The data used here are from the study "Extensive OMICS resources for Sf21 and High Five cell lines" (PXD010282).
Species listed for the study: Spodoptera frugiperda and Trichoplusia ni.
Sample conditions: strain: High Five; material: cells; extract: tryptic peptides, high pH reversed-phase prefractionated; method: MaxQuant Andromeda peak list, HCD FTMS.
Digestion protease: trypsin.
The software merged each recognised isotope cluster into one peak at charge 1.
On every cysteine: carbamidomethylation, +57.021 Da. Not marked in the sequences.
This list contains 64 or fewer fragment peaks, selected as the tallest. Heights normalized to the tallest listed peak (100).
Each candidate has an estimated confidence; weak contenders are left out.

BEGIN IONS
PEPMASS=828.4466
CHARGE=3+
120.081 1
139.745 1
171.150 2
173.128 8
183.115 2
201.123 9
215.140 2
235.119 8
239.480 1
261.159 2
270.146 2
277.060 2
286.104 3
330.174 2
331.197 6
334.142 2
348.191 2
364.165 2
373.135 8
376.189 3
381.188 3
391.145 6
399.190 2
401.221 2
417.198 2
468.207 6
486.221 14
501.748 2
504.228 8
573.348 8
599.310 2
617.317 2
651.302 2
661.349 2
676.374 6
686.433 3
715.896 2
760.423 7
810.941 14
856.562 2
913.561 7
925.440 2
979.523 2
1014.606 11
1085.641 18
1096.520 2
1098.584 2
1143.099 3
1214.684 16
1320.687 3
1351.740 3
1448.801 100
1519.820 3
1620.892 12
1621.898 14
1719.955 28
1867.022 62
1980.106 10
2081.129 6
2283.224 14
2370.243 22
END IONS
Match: ISSDTIFVTAPHEATGGIIGVNRK
Certainty: 99%
Chemical formula: C109H179N31O35
Theoretical neutral mass: 2482.3180 Da
Mass error: -0.0 ppm
Share of listed intensity explained: 87%
Bonds covered: 17 of 23
Labelled peaks: y5 (573.348), y6 (686.433), y9 (913.561), y10 (1014.606), y11 (1085.641), y12 (1214.684), y13 (1351.740), y13 2+ (676.374), y14 (1448.801), y15 (1519.820), y15 2+ (760.423), y16 (1620.892), y16 2+ (810.941), y17 (1719.955), y18 (1867.022), y19 (1980.106), y20 (2081.129), y21 2+ (1098.584), y22 (2283.224), y23 (2370.243), b2 (201.123), b5 (504.228), b6 (617.317), y14-H2O 2+ (715.896), b2-H2O (183.115), b3-H2O (270.146), b5-H2O (486.221), b6-H2O (599.310), a2 (173.128), int TI (215.140), int PH (235.119), int IF (261.159), int FVT (348.191), int SSDT (391.145), int SDTI (417.198), imm(F) (120.081), y16 M+1 (1621.898)